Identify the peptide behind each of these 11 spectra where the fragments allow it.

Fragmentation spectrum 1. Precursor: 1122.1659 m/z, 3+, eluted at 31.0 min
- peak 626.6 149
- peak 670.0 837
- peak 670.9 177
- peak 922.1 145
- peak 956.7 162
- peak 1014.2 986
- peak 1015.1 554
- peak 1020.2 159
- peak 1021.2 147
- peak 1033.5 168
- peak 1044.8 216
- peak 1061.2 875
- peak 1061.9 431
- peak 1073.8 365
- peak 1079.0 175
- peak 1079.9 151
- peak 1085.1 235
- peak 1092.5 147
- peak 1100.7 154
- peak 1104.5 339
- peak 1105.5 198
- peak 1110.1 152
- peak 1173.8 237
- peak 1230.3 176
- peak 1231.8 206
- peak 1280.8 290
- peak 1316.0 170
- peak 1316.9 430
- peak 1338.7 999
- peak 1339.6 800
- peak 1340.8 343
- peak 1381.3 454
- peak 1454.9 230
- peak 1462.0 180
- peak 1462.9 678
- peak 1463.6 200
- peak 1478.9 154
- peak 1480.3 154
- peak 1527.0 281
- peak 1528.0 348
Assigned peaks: 1338.7 (y11), 1014.2 (b17++), 1061.2 (y26+++), 670.0 (y11++), 1339.6 (y11 isotope), 1073.8 (b27+++), 1104.5 (y9), 1280.8 (y21++), 1527.0 (y25++), 1173.8 (y19++), 1044.8 (y17++), 1105.5 (y9 isotope), 1462.0 (y24++), 1230.3 (y20++), 1316.0 (y22++), 1033.5 (y8), 956.7 (b16++), 1478.9 (b25++)
Best match: LAKEYEATLEEC(cam)C(cam)AKDDPHAC(pam)YSTVFDK, probability 35%

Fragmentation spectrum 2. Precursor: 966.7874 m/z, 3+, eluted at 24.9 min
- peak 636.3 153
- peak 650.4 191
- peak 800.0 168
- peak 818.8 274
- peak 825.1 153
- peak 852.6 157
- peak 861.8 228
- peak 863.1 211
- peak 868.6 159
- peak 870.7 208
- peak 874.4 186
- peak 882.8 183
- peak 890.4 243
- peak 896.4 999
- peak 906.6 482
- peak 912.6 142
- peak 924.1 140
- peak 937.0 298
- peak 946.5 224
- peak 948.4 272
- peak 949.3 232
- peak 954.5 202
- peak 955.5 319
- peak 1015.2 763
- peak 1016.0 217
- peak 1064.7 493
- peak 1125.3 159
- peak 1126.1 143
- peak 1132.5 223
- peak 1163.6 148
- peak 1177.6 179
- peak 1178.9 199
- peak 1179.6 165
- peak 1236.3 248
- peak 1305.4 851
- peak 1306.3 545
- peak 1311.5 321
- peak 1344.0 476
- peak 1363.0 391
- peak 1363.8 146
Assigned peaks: 896.4 (y22+++), 1305.4 (b22++), 1015.2 (y16++), 1064.7 (y17++), 1344.0 (y22++), 1363.0 (b23++), 946.5 (y15++), 1132.5 (b19++), 870.7 (b8 or b22+++), 954.5 (b16++), 1178.9 (y19++), 882.8 (y14++), 800.0 (b13++), 868.6 (b14++), 852.6 (b8-H2O), 636.3 (y5), 1163.6 (y10)
Best match: LVTDLTKVHKEC(pam)C(cam)HGDLLEC(cam)ADDR, probability 70%

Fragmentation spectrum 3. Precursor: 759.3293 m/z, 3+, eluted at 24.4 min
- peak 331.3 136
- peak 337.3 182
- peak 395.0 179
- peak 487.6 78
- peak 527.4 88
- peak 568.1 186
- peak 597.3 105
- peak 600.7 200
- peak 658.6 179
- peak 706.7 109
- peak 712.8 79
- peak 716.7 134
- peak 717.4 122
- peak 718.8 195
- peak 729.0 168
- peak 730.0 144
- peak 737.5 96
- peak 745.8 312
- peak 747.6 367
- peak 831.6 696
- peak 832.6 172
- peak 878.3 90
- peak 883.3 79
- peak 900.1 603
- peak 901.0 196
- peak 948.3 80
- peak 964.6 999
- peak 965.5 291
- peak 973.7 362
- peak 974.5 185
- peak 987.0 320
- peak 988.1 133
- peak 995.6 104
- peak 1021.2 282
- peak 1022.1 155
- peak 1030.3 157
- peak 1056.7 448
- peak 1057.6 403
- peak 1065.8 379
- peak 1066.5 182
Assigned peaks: no ion series assigned
Best match: not identified

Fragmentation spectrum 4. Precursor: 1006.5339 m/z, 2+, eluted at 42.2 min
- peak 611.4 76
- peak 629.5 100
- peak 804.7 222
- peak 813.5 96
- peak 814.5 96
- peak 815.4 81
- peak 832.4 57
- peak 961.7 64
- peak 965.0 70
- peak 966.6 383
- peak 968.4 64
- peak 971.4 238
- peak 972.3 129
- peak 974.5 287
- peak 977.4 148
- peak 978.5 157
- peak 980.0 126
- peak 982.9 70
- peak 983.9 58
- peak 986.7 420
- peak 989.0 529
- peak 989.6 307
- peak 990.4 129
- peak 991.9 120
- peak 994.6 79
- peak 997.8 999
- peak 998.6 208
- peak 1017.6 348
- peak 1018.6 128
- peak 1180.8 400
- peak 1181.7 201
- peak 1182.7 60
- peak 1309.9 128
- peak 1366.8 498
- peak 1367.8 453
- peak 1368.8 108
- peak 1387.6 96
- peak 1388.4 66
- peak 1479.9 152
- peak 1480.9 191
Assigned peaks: 997.8 (precursor-H2O++), 1366.8 (y12), 1367.8 (y12 isotope), 1180.8 (y10), 1017.6 (y9), 978.5 (b8-NH3), 1479.9 (y13), 1309.9 (y11), 1018.6 (y9 isotope), 629.5 (b5-NH3), 813.5 (y7), 814.5 (b7-H2O)
Best match: QFEKLGEYGFQNALIVR, probability 90%

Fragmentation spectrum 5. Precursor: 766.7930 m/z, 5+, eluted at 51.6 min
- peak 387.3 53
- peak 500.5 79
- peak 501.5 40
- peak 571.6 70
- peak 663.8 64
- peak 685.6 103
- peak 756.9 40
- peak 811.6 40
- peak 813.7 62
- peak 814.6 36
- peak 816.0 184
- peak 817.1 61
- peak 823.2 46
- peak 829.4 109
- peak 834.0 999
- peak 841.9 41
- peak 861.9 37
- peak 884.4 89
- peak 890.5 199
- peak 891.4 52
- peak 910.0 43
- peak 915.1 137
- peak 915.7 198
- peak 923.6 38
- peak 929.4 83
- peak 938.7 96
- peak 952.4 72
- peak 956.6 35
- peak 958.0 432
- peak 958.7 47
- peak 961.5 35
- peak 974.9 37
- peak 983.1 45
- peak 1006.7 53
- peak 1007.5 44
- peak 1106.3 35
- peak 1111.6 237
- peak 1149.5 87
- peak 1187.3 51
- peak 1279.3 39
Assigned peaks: 915.7 (b8-H2O), 685.6 (y6), 938.7 (b23+++), 884.4 (b22+++), 500.5 (y4), 571.6 (y5), 813.7 (y7), 387.3 (y3), 814.6 (y7 isotope)
Best match: HLVDEPQNLIKQNC(pam)DQFEKLGEYGFQNALIVR, probability 25%

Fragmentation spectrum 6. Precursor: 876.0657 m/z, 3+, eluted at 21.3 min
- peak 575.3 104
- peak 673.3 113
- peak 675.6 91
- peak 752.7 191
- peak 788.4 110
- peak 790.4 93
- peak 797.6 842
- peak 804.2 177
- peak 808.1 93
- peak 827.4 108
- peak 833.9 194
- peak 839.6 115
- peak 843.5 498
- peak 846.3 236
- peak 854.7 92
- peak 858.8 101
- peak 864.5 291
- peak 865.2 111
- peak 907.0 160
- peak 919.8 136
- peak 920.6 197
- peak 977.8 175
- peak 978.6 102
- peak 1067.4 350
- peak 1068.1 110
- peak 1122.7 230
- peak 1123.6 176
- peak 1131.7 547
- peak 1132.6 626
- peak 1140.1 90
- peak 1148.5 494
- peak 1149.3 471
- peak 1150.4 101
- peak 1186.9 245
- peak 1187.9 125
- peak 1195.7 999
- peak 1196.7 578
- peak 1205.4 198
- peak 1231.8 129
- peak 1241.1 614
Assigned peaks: 1195.7 (y20++), 797.6 (y20+++), 1131.7 (y19++), 843.5 (y21+++), 1148.5 (y10), 1067.4 (y18++), 1205.4 (b20++), 752.7 (y13++), 907.0 (y16++), 919.8 (b15++), 1231.8 (b21-H2O++), 673.3 (y6), 788.4 (y7), 675.6 (b11++)
Best match: VHKEC(cam)C(cam)HGDLLEC(pam)ADDRADLAK, probability 35%

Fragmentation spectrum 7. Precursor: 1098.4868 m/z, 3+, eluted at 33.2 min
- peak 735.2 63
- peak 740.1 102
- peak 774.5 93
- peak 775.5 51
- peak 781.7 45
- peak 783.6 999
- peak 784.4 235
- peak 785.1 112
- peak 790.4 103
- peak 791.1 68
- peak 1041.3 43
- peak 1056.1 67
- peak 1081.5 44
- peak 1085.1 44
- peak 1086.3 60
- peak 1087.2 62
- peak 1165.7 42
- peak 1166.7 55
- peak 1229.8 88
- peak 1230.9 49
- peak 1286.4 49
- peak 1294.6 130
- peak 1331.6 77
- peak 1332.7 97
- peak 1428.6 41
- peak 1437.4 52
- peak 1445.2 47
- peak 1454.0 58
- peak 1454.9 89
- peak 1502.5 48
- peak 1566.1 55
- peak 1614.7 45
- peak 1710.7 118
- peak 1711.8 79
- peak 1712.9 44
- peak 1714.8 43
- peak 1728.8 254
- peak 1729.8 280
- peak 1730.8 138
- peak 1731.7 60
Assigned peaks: 783.6 (y13++), 1729.8 (b14 isotope), 1728.8 (b14), 1294.6 (y21++), 1710.7 (b14-H2O), 774.5 (y13-H2O++), 1229.8 (y20++), 1711.8 (b14-H2O isotope), 1331.6 (y11), 735.2 (y12++), 1454.0 (b24++), 1085.1 (y18++)
Best match: EYEATLEEC(cam)C(pam)AKDDPHAC(cam)YSTVFDKLK, probability 35%

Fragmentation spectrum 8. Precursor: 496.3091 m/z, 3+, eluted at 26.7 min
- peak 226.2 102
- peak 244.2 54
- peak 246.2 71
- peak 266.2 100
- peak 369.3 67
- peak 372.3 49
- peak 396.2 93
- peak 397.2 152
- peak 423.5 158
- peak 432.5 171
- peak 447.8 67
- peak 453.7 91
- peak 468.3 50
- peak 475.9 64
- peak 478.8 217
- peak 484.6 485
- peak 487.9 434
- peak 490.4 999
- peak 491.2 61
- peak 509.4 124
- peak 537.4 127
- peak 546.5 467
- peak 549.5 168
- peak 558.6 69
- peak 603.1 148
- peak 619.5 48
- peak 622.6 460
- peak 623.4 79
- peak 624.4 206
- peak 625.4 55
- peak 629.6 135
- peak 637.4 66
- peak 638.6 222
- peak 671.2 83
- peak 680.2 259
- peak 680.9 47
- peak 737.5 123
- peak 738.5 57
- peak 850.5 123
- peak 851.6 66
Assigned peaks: no ion series assigned
Best match: no peptide assigned

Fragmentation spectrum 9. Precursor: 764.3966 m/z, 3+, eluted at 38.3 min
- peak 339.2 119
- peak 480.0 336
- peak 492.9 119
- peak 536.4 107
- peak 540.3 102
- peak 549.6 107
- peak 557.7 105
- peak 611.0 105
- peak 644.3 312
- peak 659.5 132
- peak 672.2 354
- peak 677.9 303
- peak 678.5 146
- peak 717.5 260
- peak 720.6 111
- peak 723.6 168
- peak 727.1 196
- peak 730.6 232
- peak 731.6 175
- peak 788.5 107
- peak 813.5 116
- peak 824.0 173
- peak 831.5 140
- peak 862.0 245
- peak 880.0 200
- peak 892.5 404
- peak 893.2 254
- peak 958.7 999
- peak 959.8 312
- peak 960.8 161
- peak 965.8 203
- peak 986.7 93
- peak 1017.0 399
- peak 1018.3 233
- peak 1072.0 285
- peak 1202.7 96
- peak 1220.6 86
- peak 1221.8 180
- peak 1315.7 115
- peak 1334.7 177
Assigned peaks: no ion series assigned
Best match: no confident match

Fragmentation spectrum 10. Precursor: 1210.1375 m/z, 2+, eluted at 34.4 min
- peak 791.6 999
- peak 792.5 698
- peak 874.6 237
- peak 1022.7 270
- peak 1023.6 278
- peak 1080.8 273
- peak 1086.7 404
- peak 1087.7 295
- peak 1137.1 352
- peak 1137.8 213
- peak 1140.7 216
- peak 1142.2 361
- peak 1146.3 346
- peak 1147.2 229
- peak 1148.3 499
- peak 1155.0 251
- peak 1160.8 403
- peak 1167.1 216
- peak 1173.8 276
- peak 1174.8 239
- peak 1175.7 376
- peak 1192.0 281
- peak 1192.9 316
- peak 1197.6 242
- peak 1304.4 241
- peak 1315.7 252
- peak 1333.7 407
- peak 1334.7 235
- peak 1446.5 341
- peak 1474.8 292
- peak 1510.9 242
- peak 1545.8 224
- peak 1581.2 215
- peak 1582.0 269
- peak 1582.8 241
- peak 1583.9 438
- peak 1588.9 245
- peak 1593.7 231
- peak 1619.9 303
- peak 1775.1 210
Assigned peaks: 1333.7 (b11), 1086.7 (y9), 1137.1 (b19++), 1087.7 (y9 isotope), 1474.8 (y12), 1315.7 (b11-H2O), 874.6 (y7), 1334.7 (b11 isotope), 1545.8 (b13)
Best match: LFTFHADIC(pam)TLPDTEKQIKK, probability 35%

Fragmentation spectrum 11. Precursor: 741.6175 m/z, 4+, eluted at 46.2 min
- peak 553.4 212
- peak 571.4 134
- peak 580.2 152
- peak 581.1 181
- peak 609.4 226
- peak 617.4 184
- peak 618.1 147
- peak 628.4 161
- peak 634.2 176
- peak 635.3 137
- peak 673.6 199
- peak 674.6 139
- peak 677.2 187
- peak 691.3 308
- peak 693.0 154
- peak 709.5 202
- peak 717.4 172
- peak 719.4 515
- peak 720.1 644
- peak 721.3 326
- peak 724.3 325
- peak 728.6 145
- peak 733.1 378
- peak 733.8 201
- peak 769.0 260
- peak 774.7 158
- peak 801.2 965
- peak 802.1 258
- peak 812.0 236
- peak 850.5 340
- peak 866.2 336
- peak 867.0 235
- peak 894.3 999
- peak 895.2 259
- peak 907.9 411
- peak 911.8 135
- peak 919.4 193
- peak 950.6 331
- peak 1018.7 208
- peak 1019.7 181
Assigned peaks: 894.3 (y15++), 801.2 (y13++), 719.4 (y12++), 907.9 (y22+++), 950.6 (y16++), 553.4 (y9++), 919.4 (b7-NH3)
Best match: QNC(cam)DQFE(me)KLGEYGFQNALIVRYTR, probability 20% / QNC(cam)D(me)QFEKLGEYGFQNALIVRYTR, probability 15%

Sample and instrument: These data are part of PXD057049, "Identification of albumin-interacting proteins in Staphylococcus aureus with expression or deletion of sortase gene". The sample is from Staphylococcus aureus. The sample: genotype: srtA deletion; treatment: albumin bait; extract: albumin pull-down. Protein cleavage by trypsin. Peptides were fragmented with CID and the spectra were recorded on LTQ Orbitrap Elite. Fragments were measured at unit resolution, so match them within 0.5 m/z.